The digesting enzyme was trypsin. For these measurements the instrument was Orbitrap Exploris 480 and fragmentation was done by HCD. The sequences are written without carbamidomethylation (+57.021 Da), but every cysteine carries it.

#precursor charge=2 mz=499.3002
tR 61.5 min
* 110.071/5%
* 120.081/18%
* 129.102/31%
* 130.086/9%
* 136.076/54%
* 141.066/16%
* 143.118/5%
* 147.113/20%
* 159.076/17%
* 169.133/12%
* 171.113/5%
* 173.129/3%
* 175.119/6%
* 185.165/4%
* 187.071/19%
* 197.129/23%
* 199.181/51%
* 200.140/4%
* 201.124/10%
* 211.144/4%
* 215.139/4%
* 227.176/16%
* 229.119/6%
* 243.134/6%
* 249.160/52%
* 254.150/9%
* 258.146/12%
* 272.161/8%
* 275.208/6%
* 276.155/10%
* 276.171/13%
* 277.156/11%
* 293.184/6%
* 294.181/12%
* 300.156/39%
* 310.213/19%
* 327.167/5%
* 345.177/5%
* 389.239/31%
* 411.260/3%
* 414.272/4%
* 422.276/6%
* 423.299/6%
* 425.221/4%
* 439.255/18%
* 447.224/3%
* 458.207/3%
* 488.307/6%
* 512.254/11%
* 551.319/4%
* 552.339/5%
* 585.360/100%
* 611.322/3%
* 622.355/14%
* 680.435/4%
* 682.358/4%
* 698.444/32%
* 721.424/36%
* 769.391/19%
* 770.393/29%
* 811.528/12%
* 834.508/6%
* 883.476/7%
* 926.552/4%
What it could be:
  ADILPVLEK (99%)
Modifications: none
Elemental formula: C46H80N10O14
Monoisotopic mass: 996.5855 Da
Error: +0.3 ppm
From protein: Chaperonin GroEL (groL, A0A857DKG4)
Protein positions: 229-237
Species: Dehalobacter restrictus
Specificity: one end was not made by the enzyme
Residues the ladder does not order: none
Fragment ions: 585.360 y5, 300.156 b3, 698.444 y6, 389.239 y3, 129.102 y1-H2O, 147.113 y1, 310.213 int. LPV, 187.071 b2, 439.255 int. DILP, 159.076 a2, 811.528 y7, 258.146 y2-H2O, 276.155 y2, 130.086 y1-NH3, 272.161 a3, 293.184 y5^2, 423.299 int. ILPV, 488.307 y4, 926.552 y8, 680.435 y6-H2O